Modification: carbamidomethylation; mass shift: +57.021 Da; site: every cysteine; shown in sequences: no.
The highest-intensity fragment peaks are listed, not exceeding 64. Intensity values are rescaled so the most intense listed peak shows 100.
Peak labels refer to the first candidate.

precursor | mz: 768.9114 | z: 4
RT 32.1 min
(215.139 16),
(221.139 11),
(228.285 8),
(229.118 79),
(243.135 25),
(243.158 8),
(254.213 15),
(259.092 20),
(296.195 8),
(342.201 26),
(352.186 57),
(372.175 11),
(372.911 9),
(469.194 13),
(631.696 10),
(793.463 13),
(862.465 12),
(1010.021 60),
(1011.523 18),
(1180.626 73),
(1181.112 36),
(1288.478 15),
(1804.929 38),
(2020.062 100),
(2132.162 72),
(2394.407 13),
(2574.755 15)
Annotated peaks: 215.139: int IT | 229.118: b2 | 243.135: int LE | 259.092: int EE | 342.201: b3 | 372.175: int LEE | 1010.021: y18²⁺ | 1180.626: y21²⁺ | 1804.929: y16 | 2132.162: y19
Proposed peptide: DLLEEIDLITLLQSLKEEVKDTNSDAK [0.60]
Measured neutral mass: 3071.616 Da

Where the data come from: Digestion enzyme: trypsin.